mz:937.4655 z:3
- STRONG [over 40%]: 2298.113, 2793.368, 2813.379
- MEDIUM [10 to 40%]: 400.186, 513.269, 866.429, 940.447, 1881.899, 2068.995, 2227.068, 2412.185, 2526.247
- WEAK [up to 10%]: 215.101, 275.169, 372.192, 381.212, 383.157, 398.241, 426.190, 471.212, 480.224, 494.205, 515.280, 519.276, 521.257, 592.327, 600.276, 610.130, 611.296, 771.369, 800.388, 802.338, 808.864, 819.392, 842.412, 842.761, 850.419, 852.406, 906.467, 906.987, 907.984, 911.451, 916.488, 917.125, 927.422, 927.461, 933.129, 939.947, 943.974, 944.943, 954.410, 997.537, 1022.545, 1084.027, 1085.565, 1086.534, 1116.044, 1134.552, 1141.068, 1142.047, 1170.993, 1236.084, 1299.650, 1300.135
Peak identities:
- 275.17: y3+
- 519.28: y9++
- 2069.00: y18+
- 2227.07: y20+
- 2298.11: y21+
- 215.10: b2+
- 400.19: b4+
- 513.27: b5+
- 997.54: b11+
- 1134.55: y10-H2O+
- 1141.07: y21-NH3++
- 383.16: b4-NH3+
- 398.24: internal VANI
Match: DVANIAGTGVVDQDFRDRNELSYGAK, 0.90
Elemental formula: C119H188N36O43
Calculated monoisotopic mass: 2809.3631 Da
Bond coverage: 8 of 25
Protein match: Beta-barrel porin type 2 (CCNA_00162, A0A0H3C3X1)
Protein positions: 199-224
Organism: Caulobacter vibrioides
Residues whose order the peaks leave open: D1-V2, A3-N4, G7-T8, G9-V11, D12-D17, R18-Y23, G24-K26

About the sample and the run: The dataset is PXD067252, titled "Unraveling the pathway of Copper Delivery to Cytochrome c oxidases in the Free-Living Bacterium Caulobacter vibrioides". organism=Caulobacter vibrioides NA1000. Sample details: strain: NA1000; material: whole cells. Digest: trypsin. Spectra from timsTOF Pro.